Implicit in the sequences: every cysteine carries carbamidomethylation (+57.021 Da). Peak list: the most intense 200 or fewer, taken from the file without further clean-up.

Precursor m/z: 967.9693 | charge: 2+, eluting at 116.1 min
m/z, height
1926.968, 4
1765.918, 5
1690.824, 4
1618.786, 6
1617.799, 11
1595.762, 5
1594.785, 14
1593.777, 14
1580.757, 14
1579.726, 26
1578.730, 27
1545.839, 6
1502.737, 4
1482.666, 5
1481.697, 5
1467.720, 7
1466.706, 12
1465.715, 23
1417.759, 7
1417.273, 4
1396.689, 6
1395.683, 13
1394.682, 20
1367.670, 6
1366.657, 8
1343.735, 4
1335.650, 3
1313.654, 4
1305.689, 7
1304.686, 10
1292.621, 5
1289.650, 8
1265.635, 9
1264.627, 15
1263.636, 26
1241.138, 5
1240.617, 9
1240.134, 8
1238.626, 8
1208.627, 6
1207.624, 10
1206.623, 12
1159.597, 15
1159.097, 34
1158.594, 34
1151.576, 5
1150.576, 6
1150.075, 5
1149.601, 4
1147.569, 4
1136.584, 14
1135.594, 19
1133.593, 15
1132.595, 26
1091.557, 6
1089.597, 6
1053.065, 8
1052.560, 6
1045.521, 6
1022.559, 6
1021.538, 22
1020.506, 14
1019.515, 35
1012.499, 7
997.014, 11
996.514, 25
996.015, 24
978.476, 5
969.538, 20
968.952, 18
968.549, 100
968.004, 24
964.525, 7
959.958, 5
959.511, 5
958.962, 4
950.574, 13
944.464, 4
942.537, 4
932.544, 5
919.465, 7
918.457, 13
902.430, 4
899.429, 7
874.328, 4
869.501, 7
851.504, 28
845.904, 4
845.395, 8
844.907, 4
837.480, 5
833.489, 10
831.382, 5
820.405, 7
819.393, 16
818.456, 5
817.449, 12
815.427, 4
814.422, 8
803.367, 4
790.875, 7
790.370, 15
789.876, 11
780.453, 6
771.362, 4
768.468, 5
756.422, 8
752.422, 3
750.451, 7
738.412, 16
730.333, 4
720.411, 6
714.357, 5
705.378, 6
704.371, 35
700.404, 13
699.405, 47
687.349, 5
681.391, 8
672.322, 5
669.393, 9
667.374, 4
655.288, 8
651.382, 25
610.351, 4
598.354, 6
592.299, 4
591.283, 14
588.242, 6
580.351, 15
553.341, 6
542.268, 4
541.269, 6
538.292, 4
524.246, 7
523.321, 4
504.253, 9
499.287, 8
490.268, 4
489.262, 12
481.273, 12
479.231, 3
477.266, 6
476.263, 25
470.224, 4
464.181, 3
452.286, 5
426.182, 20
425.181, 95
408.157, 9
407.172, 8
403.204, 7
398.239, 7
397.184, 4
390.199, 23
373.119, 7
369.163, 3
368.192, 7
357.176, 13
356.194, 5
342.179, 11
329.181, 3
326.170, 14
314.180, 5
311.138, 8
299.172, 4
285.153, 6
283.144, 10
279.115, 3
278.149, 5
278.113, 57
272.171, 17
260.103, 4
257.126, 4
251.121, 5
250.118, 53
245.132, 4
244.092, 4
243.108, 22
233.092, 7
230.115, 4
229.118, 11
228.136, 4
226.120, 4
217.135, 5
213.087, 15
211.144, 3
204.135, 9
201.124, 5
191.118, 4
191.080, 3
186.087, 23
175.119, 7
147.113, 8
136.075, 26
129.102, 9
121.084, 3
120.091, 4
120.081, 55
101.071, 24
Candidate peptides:
1. NAGVQAMMLTVDSITGGNR | 98%
Molecular formula: C78H135N25O28S2
Precursor mass error: -5.6 ppm
Matched intensity: 21%
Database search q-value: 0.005
Observed mass: 1933.924 Da
Order taken from the database: N1-A2, S13-I14, G16-N18
Annotation: y1 175.119 | y4 403.204 | y5 504.253 | y7 704.371 | y8 819.393 | y9 918.457 | y10 1019.515 | y11 1132.595 | y12 1263.636 | y13 1394.682 | y14 1465.715 | y15 1593.777 | b2 186.087 | b3 243.108 | b4 342.179 | b6 541.269 | b7 672.322 | b8 803.367 | y7-NH3 687.349 | y18-NH3++ 902.430 | b6-NH3 524.246 | b7-NH3 655.288 | a4 314.180 | prec-H2O++ 958.962 | internal-AGV 228.136 | internal-GVQ 285.153 | internal-VQA 299.172 | internal-ITGG 329.181 | internal-AGVQ 356.194 | immonium Q 101.071 | b6 M+1 542.268 | y7 M+1 705.378 | y9 M+1 919.465 | y11 M+1 1133.593 | y13 M+1 1395.683 | y13 M+2 1396.689 | y14 M+1 1466.706 | y14 M+2 1467.720 | y15 M+1 1594.785

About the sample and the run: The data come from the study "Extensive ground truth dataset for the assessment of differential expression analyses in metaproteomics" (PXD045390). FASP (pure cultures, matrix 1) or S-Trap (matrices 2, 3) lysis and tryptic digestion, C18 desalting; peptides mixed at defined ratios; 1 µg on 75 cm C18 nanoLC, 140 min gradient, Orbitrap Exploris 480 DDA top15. Digested with trypsin. Fragment spectra were generated by HCD and measured on Orbitrap Exploris 480.